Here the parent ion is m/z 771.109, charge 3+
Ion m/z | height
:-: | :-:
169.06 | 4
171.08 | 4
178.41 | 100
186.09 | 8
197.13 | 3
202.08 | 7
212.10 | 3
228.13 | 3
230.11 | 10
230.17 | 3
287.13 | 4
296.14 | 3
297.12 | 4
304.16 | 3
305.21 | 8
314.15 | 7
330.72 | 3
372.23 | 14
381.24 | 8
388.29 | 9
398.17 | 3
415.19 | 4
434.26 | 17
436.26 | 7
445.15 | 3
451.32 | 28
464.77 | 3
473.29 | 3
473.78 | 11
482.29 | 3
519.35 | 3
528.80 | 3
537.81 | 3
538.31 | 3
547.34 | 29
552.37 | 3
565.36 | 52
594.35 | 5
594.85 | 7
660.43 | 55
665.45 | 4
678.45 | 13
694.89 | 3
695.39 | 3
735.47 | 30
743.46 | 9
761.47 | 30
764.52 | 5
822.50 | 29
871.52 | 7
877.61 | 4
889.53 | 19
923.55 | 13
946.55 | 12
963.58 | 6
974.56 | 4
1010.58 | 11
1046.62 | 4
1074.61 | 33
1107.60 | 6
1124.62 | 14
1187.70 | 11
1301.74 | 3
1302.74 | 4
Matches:
#1 (tmtpro)-EILTQGQINSTSGLNK(tmtpro) - very strong, 99%
Mods: a TMTpro tag on the N-terminus and a TMTpro tag on K16
Elemental formula: C87[13C]14H173N23[15N]4O33
Theoretical neutral mass: 2310.3040 Da
Share of listed intensity explained: 66%
Bond coverage: 15 of 15
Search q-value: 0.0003
Protein's organism: Homo sapiens
Measured neutral mass: 2310.305 Da
Explained peaks:
* 186.09 = int. QG
* 202.08 = int. NS
* 212.10 = int. TQ-H2O
* 228.13 = int. IN
* 230.11 = int. TQ
* 287.13 = int. TQG
* 305.21 = whole tag
* 314.15 = int. QGQ
* 415.19 = int. TQGQ
* 434.26 = b1
* 451.32 = y1
* 519.35 = a2
* 547.34 = b2
* 565.36 = y2
* 660.43 = b3
* 678.45 = y3
* 735.47 = y4
* 743.46 = b4-H2O
* 761.47 = b4
* 822.50 = y5
* 871.52 = b5-H2O
* 889.53 = b5
* 923.55 = y6
* 946.55 = b6
* 1010.58 = y7
* 1046.62 = a7
* 1074.61 = b7
* 1107.60 = y8-NH3
* 1124.62 = y8
* 1187.70 = b8
* 1301.74 = b9
* 1302.74 = b9+i

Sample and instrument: Organism of origin: Homo sapiens. Recorded for this sample: strain: HCT116; material: cell lysate; extract: soluble fraction after 48-58 °C heat gradient; multiplexed treatments: water control, O-acetyl-ADP-ribose, ADP-ribose, nicotinamide, NAD, AMP (1 mM each). Digestion of the proteins employed trypsin. The peptide ions were fragmented by HCD; the mass spectrometer was Orbitrap Fusion Lumos.